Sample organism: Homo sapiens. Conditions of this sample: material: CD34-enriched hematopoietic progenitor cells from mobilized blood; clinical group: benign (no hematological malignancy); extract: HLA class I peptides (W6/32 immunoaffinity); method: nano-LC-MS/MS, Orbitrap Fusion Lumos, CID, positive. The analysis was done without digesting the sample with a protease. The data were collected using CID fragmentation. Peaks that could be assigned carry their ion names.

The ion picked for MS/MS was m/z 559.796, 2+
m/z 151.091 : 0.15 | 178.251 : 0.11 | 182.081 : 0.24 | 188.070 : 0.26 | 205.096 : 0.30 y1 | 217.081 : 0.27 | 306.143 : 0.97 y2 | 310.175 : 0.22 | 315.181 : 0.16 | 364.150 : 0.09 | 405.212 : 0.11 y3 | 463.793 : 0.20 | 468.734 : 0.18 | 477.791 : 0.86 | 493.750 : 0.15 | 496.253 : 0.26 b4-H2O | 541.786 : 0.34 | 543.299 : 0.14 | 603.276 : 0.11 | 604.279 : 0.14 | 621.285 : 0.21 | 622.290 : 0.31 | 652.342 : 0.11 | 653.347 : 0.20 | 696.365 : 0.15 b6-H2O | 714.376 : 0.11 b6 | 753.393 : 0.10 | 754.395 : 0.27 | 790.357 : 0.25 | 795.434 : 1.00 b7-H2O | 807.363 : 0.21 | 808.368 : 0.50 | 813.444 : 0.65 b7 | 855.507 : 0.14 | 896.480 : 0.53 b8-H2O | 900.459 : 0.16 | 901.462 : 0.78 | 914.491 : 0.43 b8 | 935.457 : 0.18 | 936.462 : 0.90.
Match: EEVRSLVTW, 90%
Mods: none | Formula: C50H79N13O16 | Calculated monoisotopic mass: 1117.5768 Da | Matched intensity: 36% | Cleavages seen: 3 of 8 | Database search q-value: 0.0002 | From protein: Interferon-induced protein with tetratricopeptide repeats 5 (IFIT5, Q13325) | Residues: 89-97 | Taxon: Homo sapiens | Measured neutral mass: 1117.577 Da | Order taken from the database: E1-L6
Another precursor seems to contribute: SEFTGVWKY, charge 2, m/z 558.77; its peaks: 182.081 = y1, 217.081 = b2, 310.175 = y2, 364.150 = b3, 621.285 = b6, 652.342 = y5, 753.393 = y6, 807.363 = b7, 900.459 = y7, 935.457 = b8